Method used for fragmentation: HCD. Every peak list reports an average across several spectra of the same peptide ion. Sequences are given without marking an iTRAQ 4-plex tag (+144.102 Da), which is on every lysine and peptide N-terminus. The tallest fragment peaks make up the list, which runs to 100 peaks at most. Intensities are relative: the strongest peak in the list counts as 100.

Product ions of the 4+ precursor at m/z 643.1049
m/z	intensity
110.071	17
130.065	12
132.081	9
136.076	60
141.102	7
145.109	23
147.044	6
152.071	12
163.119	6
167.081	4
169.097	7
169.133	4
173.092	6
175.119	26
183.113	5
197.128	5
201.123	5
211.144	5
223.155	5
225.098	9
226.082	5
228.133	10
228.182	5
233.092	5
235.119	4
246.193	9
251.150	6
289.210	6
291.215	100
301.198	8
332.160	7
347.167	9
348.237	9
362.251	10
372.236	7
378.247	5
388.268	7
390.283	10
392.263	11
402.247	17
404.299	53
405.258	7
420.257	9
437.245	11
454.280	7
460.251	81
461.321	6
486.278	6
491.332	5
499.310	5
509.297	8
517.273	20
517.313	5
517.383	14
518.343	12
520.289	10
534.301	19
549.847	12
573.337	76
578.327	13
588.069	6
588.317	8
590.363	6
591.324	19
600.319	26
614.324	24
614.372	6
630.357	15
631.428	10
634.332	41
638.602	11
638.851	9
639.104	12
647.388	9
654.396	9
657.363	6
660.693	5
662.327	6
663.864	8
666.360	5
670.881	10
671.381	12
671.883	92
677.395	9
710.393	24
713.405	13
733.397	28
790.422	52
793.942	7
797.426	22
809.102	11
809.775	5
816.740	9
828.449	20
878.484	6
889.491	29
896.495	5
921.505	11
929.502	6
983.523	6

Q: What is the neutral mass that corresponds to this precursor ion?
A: (m/z − 1.00728) × 4 = 2568.390 Da.

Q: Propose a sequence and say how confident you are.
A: VQNNIIKEDPFSVSHIIGDR
Probability: 99%

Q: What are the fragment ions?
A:
ion	m/z
b9^2	671.883
y4	460.251
y5	573.337
y18^3	733.397
y1	175.119
b4	600.319
y11^2	614.324
y6	710.393
intact tag	145.109
y7	797.426
int KED	517.273
b12-H2O^2	828.449
Imm-H	110.071
int IKED	630.357
b5	713.405
parent-NH3^4 M+1	639.104
b7^2	549.847
b14-H2O^2	921.505
parent-H2O^4	638.602
int VSHI	437.245
y3	347.167
parent-NH3^4	638.851
int PFS	332.160
b2	372.236
b11^2	793.942
y8-H2O	878.484
y16^3	657.363
b3	486.278
b8^2	614.372
y9	983.523
b15^3	666.360
y8	896.495